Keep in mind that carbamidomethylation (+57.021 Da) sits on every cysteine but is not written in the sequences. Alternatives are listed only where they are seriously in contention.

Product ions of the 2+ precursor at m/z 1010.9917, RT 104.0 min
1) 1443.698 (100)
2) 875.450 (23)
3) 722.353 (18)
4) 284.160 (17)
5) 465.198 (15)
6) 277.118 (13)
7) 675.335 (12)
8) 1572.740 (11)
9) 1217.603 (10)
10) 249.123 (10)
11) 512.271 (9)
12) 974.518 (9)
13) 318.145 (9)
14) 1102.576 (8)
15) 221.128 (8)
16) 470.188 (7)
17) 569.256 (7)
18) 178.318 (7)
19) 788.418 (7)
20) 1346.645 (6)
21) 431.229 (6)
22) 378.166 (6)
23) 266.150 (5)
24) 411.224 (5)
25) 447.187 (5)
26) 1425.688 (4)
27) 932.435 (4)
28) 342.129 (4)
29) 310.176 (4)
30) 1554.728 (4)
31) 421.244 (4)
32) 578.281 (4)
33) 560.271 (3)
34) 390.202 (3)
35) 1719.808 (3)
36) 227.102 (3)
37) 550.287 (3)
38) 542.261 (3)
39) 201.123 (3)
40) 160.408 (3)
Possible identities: {"ISTFEPEDQVTLYTSYK": "98%"}
Elemental formula: C92H137N19O32
Mass error: +0.6 ppm
Precursor neutral mass: 2019.969 Da
Residues the ladder does not order: I1-S2, T11-S15, Y16-K17
Fragment annotation: y12 (1443.698), y7 (875.450), y12 2+ (722.353), b3-H2O (284.160), int STFE (465.198), int FE (277.118), b6 (675.335), y13 (1572.740), y10 (1217.603), int TF (249.123), y8 (974.518), y9 (1102.576), int TF-CO (221.128), int PEDQ (470.188), int PEDQV (569.256), y11 (1346.645), b4-H2O (431.229), int TFE (378.166), y12-H2O (1425.688), int PED (342.129), y2 (310.176), y13-H2O (1554.728), b5 (578.281), b5-H2O (560.271), y14 (1719.808), int EP (227.102), a5 (550.287), b2 (201.123)

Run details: Sample details: organism: Homo sapiens; method: Orbitrap Fusion Lumos, trypsin digest, EThcD. Proteins were digested with trypsin. The method of fragmentation was HCD.